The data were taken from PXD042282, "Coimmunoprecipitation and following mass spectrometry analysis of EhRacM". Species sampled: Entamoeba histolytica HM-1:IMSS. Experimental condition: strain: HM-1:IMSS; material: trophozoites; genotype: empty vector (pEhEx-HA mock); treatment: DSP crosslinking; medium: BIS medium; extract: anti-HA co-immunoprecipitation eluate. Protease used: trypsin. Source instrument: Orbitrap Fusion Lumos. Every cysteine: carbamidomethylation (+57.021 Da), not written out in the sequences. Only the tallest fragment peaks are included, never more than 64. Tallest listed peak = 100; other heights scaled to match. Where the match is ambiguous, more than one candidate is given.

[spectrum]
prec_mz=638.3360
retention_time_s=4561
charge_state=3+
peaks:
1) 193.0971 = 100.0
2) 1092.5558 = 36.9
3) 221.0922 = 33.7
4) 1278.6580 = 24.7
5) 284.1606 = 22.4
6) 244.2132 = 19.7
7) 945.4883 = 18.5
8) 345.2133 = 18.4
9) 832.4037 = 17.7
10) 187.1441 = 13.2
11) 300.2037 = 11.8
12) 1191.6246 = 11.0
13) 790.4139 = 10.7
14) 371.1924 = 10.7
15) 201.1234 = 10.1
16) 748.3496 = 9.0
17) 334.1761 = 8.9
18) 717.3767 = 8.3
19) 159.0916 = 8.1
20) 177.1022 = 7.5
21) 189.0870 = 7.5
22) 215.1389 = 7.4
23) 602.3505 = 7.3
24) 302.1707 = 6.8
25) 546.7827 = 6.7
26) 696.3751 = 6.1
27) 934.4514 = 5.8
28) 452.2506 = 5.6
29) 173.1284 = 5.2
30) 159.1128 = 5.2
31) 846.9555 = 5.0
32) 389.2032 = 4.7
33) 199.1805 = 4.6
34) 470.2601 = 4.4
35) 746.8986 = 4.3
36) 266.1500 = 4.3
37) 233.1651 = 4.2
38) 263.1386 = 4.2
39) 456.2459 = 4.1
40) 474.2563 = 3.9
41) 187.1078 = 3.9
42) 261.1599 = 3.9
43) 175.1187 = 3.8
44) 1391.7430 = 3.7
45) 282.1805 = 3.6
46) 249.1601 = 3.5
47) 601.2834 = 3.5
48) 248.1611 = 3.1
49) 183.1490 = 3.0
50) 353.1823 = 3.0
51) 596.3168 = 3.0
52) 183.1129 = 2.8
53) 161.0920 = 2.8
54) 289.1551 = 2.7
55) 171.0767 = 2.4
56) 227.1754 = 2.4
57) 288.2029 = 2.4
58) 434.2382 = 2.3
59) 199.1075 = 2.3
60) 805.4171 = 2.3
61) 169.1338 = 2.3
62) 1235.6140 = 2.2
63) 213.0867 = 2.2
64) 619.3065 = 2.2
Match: GYLSTISVFLDDKEPTK
Match confidence: secure, 99%
Error: +1.7 ppm
Backbone bonds with an ion: 14 of 16
Marked peaks: 193.0971 -> a2; 1092.5558 -> y9; 221.0922 -> b2; 1278.6580 -> y11; 284.1606 -> internal LST-H2O; 945.4883 -> y8; 345.2133 -> y3; 832.4037 -> y7; 187.1441 -> internal TI-CO; 1191.6246 -> y10; 790.4139 -> y14++; 201.1234 -> internal LS; 334.1761 -> b3; 717.3767 -> y6; 189.0870 -> internal ST; 215.1389 -> internal TI; 602.3505 -> y5; 302.1707 -> internal LST; 546.7827 -> y9++; 696.3751 -> y12++; 173.1284 -> internal LS-CO; 159.1128 -> internal SV-CO; 846.9555 -> y15++; 389.2032 -> internal STIS; 746.8986 -> y13++; 233.1651 -> internal FL-CO; 456.2459 -> y4-H2O; 474.2563 -> y4; 187.1078 -> internal SV; 261.1599 -> internal FL; 1391.7430 -> y12; 248.1611 -> y2; 596.3168 -> y10++; 183.1129 -> internal LS-H2O; 161.0920 -> internal ST-CO; 171.0767 -> internal ST-H2O; 199.1075 -> internal PT